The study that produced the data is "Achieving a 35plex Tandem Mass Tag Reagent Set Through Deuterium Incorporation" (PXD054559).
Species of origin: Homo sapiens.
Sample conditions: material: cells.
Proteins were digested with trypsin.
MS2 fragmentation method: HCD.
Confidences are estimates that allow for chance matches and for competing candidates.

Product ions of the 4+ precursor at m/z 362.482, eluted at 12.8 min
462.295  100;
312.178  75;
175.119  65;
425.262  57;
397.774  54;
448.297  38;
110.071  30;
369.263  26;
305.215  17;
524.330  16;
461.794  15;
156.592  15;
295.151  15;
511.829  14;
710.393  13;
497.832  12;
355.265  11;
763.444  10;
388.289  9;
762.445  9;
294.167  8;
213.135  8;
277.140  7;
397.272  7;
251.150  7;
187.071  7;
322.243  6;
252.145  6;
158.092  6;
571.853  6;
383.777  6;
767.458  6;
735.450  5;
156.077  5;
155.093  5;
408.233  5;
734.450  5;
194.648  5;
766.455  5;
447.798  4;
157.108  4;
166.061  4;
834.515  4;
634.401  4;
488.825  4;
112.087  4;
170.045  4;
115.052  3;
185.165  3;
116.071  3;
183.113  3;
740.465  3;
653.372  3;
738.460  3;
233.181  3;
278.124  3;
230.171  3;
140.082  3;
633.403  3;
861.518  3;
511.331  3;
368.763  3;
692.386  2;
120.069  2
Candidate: (tmtpro)-K(tmtpro)GEVIHR - near certain, 99%
Elemental formula: C52[13C]14H113N15[15N]4O16
Theoretical neutral mass: 1445.8964 Da
Intensity explained: 69%
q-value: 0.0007
Protein's organism: Homo sapiens
Neutral mass: 1445.899 Da
Annotated peaks: imm H (110.071), imm R-NH3 (112.087), y2²⁺ (156.592), y1-H2O (157.108), y1-NH3 (158.092), y1 (175.119), int. GE (187.071), y3²⁺ (213.135), int. IH (251.150), y2-H2O (294.167), y2-NH3 (295.151), tag ion (305.215), y2 (312.178), b1²⁺ (369.263), b2²⁺ (397.774), y3-NH3 (408.233), y3 (425.262), b3²⁺ (462.295), b4²⁺ (511.829), y4 (524.330), y5 (653.372), y6-H2O (692.386), y6 (710.393)